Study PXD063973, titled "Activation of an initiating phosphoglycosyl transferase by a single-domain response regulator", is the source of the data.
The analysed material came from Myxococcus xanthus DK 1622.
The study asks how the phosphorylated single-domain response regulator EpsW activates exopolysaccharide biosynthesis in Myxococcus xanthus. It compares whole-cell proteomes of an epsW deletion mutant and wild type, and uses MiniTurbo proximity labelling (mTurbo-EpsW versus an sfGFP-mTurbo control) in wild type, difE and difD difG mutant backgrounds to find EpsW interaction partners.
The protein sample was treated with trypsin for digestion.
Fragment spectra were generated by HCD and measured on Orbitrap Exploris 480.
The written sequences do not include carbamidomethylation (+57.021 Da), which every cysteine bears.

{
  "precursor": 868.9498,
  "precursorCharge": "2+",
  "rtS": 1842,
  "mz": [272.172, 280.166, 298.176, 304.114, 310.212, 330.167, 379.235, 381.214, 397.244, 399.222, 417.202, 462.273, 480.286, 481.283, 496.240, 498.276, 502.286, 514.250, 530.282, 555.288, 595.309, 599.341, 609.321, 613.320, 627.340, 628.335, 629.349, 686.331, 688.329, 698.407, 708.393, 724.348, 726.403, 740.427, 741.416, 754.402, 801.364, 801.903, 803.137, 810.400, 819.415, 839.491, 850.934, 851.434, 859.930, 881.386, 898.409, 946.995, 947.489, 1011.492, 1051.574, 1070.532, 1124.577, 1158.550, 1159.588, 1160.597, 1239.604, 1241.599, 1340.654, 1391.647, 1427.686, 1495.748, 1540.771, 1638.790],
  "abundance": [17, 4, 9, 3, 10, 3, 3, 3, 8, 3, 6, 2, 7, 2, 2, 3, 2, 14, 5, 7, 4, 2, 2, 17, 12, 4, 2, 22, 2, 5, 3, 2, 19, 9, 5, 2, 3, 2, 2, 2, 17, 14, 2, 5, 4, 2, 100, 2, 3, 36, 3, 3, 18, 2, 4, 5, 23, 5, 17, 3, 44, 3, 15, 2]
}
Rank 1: VPISTDIIPDMGPEPR
Certainty: 99%
Molecular formula: C76H125N19O25S
Error: +2.1 ppm
Bond coverage: 12 of 15
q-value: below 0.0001
Precursor neutral mass: 1735.885 Da
Order taken from the database: G12-E14, P15-R16
Explained peaks:
- y8, 898.409
- y13, 1427.686
- y9, 1011.492
- y11, 1239.604
- y6, 686.331
- b7, 726.403
- y10, 1124.577
- b6, 613.320
- y12, 1340.654
- y2, 272.172
- y15^2+, 819.415
- y14, 1540.771
- internal PISTD, 514.250
- b8, 839.491
- internal PISTDI, 627.340
- b3, 310.212
- internal PIS, 298.176
- b4, 397.244
- b5-H2O, 480.286
- y5, 555.288
- a7, 698.407
- internal PIS-H2O, 280.166
- b6-H2O, 595.309
- b10, 1051.574
- b4-H2O, 379.235
- y7, 801.364
- internal TDI, 330.167
- b7-H2O, 708.393
- internal PIST, 399.222
- internal STD, 304.114
- y8-NH3, 881.386